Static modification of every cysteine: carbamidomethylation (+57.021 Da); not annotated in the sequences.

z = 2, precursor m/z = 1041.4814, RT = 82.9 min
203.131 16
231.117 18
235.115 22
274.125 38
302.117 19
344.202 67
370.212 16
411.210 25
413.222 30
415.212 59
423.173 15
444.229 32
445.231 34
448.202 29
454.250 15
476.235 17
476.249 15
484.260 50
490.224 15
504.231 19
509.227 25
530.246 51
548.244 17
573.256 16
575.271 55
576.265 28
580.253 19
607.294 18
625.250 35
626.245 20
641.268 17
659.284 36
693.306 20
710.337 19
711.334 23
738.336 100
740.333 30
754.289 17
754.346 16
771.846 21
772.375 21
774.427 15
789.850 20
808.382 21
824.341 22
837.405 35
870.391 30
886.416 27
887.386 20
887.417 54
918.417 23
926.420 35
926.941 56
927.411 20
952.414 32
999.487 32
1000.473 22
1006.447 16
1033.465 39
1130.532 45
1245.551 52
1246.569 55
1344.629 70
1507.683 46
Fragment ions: 231.12 (b2), 274.13 (LC internal), 344.20 (b3), 415.21 (y3), 444.23 (VLCA internal), 476.24 (a4), 504.23 (b4), 530.25 (y4), 575.27 (b5), 641.27 (y5-H2O), 659.28 (y5), 710.34 (a6), 738.34 (b6), 754.35 (y12++), 772.38 (y6), 837.41 (b7), 886.42 (y7), 926.42 (y15++), 952.41 (b8), 999.49 (y8), 1130.53 (y9), 1245.55 (y10), 1344.63 (y11), 1507.68 (y12)
Proposed peptide: MVLCAYVDMLNLEDHMK
Reliability: confident
Mods: only the fixed ones
Molecular formula: C89H144N22O27S4
Precursor mass error: +1.4 ppm
Matched intensity: 48%
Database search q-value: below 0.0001
Precursor neutral mass: 2080.948 Da
Residues whose order the peaks leave open: M1-V2, H15-K17

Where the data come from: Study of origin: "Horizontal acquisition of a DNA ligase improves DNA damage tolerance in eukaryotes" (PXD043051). Sample: Adineta vaga. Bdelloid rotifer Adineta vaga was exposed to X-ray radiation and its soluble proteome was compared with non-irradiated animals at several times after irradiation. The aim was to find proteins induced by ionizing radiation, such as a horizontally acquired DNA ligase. Recorded for this sample: material: whole animal soluble protein extract. Proteins were subjected to digestion with trypsin. Data were collected on timsTOF Pro.